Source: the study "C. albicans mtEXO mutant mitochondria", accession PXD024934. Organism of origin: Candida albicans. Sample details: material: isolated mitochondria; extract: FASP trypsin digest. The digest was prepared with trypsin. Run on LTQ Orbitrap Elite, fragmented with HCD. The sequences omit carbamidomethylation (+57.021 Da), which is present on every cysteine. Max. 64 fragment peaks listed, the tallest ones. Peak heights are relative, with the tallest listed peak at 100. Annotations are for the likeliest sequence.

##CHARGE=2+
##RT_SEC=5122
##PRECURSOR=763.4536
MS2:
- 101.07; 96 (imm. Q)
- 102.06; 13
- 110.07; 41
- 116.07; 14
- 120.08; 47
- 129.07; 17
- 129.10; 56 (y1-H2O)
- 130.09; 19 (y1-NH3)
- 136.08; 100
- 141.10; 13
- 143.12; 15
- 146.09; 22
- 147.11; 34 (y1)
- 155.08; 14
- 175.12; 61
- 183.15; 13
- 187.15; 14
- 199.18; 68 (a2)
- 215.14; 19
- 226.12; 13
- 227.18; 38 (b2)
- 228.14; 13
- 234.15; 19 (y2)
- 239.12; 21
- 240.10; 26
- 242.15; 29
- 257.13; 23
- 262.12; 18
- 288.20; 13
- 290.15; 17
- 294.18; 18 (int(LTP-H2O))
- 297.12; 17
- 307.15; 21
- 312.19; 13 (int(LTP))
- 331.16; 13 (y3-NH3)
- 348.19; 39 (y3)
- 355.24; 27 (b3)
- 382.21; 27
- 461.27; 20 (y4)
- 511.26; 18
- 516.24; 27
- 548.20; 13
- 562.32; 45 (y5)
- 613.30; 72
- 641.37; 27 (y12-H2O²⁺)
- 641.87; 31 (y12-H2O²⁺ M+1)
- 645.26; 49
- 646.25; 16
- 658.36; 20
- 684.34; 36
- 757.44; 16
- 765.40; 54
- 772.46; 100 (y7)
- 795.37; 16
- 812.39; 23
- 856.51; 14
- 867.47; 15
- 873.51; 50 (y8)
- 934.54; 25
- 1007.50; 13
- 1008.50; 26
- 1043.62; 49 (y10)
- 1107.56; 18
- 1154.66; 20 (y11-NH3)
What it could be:
#1 ILQQGLTPITLNSK (99%)
Theoretical neutral mass: 1524.8875 Da; Mass error: +3.3 ppm; Share of listed intensity explained: 41%; Bond coverage: 10 of 13; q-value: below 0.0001; Organism: Candida albicans; Precursor neutral mass: 1524.893 Da; Order not shown by the fragments: G5-L6, P8-I9